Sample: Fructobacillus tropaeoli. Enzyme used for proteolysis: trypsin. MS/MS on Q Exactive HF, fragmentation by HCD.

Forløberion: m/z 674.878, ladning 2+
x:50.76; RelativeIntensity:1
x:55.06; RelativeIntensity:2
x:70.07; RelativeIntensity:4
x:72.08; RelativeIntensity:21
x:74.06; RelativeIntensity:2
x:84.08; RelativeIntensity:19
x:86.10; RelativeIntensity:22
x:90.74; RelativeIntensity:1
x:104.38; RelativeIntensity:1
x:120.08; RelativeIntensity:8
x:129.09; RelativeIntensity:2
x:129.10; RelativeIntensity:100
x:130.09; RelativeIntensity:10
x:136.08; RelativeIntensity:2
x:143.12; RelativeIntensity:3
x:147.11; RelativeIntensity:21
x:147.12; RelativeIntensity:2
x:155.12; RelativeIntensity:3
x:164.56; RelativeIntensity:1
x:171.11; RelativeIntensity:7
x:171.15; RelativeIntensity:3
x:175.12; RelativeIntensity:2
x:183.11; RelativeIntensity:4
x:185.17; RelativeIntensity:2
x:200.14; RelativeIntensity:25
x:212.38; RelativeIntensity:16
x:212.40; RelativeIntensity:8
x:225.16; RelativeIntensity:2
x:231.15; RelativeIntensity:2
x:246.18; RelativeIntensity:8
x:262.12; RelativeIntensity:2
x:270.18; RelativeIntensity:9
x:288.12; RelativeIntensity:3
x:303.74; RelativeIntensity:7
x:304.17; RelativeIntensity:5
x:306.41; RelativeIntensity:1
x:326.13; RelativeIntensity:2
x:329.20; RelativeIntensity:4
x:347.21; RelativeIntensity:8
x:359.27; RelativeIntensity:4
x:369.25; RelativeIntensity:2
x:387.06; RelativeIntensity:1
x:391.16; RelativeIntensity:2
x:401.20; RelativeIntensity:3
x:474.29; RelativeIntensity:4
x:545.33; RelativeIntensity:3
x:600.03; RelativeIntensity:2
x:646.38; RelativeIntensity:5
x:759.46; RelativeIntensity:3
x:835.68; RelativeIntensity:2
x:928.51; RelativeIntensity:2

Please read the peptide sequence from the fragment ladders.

Converting the precursor at m/z 674.878 (2+) to neutral mass gives 1347.741 Da.

y ladder (C-terminus first), start = water + proton (19.018):
y1 147.11: +128.09 = K
y2 246.18: +99.07 = V
y3 359.27: +113.09 = L/I
y4 474.29: +115.02 = D
y5 545.33: +71.04 = A
y6 646.38: +101.05 = T
y7 759.46: +113.08 = L/I
Intact peptide (MH+) less the final y ion: 589.29 = an unassigned stretch

b-ion ladder, read starting at the N-terminus, from a single proton (1.007):
b2 200.14: +199.13 = a gap (could be A + K, in either order)
b3 347.21: +147.07 = F

The complement of y 759.46 lies 243.09 from b 347.21: a gap (could be D + Q, or E + N, or G + W, in either order)

So far the sequence reads [199.13]F[243.09]LTADLVK, with masses in place of the unread parts. Each L may be isoleucine.

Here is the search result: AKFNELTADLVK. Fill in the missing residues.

AK weighs 199.132, for the gap of 199.13.
NE weighs 243.086, for the gap of 243.09.
Total: 1347.740 Da calculated, 1347.741 Da from the precursor.

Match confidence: 99%
Matched peaks:
- y1-H2O, 129.10
- b2, 200.14
- Imm-L/I, 86.10
- y1, 147.11
- Imm-V, 72.08
- Imm-K-NH3, 84.08
- y1-NH3, 130.09
- Imm-F, 120.08
- y2, 246.18
- b3, 347.21
- y6, 646.38
- y3, 359.27
- b3-H2O, 329.20
- b2-NH3, 183.11
- y4, 474.29
- y7, 759.46
- y5, 545.33
- int(TAD), 288.12
- int(FNE), 391.16
- Imm-T, 74.06